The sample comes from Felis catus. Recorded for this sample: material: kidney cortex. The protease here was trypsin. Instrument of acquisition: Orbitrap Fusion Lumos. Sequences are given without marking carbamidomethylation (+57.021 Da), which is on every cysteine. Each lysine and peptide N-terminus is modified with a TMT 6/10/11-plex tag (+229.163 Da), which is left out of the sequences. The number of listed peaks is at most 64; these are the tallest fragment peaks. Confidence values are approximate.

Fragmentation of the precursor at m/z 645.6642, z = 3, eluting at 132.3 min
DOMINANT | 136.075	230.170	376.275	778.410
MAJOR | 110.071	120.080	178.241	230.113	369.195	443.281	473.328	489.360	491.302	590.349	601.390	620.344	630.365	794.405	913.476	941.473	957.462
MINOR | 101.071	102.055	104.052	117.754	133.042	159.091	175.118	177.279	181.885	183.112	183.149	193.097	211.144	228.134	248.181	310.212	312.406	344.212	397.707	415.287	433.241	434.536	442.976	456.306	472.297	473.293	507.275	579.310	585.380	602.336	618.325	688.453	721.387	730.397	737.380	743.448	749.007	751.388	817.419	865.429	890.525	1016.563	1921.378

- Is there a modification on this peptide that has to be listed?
  Yes. To be listed: oxidation on M4.

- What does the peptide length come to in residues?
  12 amino acid residues.

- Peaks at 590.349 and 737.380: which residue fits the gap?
  The gap amounts to 147.031; the matching residue is methionine (M) with oxidation at residue mass 147.035.

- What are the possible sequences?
  1. NVFM[Oxidation]GYLNMEDK (very strong, 99%)

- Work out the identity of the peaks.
  376.28 y(1)+ | 491.30 y(2)+ | 620.34 y(3)+ | 751.39 y(4)+ | 865.43 y(5)+ | 344.21 b(1)+ | 443.28 b(2)+ | 590.35 b(3)+ | 737.38 b(4)+ | 794.41 b(5)+ | 957.46 b(6)+ | 473.29 y(2)-H2O+ | 602.34 y(3)-H2O+ | 415.29 a(2)+ | 228.13 int LN | 102.06 Imm-E | 104.05 Imm-M | 120.08 Imm-F | 136.08 Imm-Y | 230.17 whole tag